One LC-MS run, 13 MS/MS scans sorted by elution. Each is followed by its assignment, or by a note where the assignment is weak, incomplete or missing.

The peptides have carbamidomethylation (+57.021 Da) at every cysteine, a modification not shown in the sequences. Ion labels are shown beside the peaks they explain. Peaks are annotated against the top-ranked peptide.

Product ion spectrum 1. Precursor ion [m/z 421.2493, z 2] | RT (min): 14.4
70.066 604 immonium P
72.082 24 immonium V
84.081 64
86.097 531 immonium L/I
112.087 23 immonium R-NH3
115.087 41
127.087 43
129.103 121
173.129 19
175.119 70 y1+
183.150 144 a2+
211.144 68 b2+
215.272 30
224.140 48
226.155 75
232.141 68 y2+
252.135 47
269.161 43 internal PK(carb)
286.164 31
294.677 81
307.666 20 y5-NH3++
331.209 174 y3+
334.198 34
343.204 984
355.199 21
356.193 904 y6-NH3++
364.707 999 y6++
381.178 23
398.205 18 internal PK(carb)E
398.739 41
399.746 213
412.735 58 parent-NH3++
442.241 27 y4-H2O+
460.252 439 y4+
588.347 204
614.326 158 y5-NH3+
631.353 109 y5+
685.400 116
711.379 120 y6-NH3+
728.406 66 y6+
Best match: LPK(carb)EVGR 90%
Mods: carbamylation on K3
Precursor mass error: +2.7 ppm
Bonds covered: 6 of 6
Observed mass: 840.484 Da

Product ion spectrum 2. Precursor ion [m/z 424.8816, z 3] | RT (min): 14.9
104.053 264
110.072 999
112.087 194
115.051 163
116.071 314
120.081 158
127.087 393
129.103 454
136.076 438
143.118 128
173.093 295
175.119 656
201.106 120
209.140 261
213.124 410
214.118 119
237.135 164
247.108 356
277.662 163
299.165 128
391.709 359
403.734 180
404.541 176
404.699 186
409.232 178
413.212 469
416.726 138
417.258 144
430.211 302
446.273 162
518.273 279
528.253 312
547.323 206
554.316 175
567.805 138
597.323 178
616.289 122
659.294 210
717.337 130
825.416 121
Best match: no peptide assigned
Observed mass: 1271.623 Da

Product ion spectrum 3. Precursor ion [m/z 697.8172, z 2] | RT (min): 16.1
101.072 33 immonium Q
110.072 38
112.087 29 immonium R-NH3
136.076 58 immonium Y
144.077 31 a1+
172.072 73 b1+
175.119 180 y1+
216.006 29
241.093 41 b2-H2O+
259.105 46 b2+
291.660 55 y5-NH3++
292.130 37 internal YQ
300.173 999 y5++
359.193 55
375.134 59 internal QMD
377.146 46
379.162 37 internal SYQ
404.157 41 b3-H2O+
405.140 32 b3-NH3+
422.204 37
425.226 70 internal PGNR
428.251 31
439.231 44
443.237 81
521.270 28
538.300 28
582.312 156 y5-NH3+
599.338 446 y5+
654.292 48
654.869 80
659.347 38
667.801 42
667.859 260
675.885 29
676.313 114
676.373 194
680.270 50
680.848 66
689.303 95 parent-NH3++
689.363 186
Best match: (carb)-QSYQMDPGNRR 40%
Observed mass: 1393.620 Da

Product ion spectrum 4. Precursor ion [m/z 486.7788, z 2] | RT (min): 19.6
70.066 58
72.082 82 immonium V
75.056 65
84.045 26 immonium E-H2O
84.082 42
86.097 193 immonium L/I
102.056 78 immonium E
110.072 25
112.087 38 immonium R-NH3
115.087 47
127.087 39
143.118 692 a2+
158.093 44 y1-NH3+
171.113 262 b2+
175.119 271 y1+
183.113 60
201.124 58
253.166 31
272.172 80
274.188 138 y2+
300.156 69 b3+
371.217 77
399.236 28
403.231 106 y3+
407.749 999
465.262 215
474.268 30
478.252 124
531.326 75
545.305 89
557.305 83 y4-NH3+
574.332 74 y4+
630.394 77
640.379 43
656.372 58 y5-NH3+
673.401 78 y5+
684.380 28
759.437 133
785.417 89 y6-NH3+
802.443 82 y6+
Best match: GIEVK(carb)EVR 90%
Mods: carbamylation on K5
Precursor mass error: +3.1 ppm
Bonds covered: 6 of 7
Observed mass: 971.543 Da

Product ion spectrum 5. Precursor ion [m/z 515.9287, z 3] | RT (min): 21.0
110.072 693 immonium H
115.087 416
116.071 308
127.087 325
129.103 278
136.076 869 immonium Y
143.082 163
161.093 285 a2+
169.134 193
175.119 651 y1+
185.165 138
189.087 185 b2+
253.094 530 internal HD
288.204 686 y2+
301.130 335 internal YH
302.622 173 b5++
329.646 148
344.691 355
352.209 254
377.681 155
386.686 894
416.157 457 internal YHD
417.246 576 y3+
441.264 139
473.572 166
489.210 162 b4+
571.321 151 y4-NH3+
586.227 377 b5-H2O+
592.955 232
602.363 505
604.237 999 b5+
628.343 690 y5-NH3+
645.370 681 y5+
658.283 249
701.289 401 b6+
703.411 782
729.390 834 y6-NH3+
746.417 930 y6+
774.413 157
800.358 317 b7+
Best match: STYHDPVTGK(carb)EIR 90%
Mods: carbamylation on K10
Precursor mass error: +3.8 ppm
Bonds covered: 9 of 12
Observed mass: 1544.764 Da

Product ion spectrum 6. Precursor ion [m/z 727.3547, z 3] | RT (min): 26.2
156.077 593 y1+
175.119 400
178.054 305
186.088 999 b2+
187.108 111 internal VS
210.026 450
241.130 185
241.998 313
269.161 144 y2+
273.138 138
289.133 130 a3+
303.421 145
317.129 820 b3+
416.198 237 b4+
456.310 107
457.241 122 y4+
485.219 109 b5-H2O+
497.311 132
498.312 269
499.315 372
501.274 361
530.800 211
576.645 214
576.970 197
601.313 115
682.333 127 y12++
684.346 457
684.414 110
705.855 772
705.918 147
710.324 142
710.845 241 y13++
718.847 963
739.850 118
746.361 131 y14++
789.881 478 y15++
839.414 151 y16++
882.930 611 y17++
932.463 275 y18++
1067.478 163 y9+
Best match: (carb)-AAMVSVSAGPAKTDEQHSTIH 80%
Observed mass: 2179.042 Da

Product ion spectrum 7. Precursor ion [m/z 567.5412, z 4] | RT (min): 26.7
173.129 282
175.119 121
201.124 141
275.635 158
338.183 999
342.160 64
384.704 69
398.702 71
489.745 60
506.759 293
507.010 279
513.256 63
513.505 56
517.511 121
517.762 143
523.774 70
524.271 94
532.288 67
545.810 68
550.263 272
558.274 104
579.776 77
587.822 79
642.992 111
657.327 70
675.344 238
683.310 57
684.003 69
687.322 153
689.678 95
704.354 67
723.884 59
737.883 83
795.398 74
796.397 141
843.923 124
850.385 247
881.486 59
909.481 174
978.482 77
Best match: not identified
Observed mass: 2266.136 Da

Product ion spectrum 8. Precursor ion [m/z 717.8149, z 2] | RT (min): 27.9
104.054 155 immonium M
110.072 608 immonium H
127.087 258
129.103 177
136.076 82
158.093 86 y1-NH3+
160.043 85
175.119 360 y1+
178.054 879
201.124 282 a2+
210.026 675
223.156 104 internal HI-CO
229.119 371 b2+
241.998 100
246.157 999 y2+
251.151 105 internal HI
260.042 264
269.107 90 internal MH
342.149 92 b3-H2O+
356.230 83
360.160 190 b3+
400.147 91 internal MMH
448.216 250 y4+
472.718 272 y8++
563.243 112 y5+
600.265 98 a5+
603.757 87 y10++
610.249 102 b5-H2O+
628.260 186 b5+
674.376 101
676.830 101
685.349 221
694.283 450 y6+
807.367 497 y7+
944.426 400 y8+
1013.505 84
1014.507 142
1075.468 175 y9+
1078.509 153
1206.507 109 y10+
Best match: EVMMHIMDSN(deam)AR 99%
Mods: deamidation on N10
Precursor mass error: +3.6 ppm
Bonds covered: 9 of 11
Observed mass: 1433.615 Da

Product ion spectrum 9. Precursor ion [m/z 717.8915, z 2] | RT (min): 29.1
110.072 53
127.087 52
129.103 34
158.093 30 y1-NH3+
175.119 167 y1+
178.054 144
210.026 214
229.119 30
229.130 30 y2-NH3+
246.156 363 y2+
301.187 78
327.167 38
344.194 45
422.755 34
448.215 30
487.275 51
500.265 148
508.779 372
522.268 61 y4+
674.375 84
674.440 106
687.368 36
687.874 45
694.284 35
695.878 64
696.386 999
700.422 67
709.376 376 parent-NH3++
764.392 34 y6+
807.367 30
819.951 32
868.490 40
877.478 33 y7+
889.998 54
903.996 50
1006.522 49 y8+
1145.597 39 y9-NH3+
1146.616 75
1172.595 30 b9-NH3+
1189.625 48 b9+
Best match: TK(carb)RELLEFEAR 50% / (carb)-TKRELLEFEAR 35%
The peaks do not settle the modification site.
Observed mass: 1433.768 Da

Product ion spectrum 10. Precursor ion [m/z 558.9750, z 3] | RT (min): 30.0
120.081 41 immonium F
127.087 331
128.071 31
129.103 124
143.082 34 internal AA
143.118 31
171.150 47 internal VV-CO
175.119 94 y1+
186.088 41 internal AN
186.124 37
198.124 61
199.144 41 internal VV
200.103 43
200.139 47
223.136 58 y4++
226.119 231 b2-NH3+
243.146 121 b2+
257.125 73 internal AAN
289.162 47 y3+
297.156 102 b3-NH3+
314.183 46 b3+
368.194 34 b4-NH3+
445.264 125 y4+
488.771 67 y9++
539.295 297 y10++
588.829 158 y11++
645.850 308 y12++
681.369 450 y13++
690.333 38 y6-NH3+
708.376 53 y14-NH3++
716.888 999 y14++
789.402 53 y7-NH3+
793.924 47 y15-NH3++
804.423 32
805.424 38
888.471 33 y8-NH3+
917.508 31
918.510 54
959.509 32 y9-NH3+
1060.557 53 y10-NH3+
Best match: AK(carb)AANVTAVVFDRGGR 80% / (carb)-AKAANVTAVVFDRGGR 10%
The peaks do not settle the modification site.
Observed mass: 1673.903 Da

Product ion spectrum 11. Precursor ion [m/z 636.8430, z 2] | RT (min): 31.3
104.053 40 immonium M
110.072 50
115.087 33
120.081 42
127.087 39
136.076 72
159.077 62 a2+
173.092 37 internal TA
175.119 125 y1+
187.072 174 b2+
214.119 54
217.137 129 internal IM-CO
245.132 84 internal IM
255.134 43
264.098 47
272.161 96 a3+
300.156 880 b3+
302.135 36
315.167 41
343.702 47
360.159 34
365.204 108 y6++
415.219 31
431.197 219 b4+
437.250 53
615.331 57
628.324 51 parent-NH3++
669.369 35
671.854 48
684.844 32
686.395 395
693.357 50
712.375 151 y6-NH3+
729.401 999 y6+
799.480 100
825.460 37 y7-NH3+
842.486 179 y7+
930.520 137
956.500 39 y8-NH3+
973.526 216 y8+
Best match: DAIMIPNK(carb)TAR 85%
Mods: carbamylation on K8
Precursor mass error: +4.6 ppm
Bonds covered: 5 of 10
Observed mass: 1271.671 Da

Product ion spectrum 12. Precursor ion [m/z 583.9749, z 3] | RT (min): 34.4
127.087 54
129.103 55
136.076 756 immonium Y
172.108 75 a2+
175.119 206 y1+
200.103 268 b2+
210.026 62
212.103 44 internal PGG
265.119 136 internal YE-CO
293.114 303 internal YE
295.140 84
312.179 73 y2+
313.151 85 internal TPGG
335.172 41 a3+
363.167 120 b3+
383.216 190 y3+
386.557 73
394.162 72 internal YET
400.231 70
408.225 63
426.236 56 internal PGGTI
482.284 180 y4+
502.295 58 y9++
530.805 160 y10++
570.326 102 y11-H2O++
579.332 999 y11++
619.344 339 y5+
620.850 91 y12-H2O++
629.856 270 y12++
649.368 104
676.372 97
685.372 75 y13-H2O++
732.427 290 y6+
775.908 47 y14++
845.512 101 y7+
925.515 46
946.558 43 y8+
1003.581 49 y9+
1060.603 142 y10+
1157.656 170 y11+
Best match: (carb)-GVYETPGGTILHVAHR 85%
Mods: carbamylation on the N-terminus
Precursor mass error: +4.0 ppm
Bonds covered: 14 of 15
Observed mass: 1748.903 Da

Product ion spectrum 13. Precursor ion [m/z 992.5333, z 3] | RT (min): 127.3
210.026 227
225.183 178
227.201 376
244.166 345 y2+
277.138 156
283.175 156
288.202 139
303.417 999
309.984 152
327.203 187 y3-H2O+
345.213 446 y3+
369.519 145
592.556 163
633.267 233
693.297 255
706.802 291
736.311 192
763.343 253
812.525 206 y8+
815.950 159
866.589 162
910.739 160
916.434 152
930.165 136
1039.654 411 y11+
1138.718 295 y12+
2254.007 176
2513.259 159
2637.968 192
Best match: YDNEDSGAGTALAFLAGAIVGAVAGILLTPK 60%
Observed mass: 2974.578 Da

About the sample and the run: The sample was sourced from Candidatus Nitrospira inopinata. Cells lysed in urea/thiourea, reduced with DTT, alkylated with iodoacetamide, trypsin digested, desalted on C18 ZipTips; nanoLC-MS on Q Exactive HF, Orbitrap MS 350-1550 m/z at 120,000 resolution. Digestion was done with trypsin. Instrument: Q Exactive HF (fragmentation by HCD).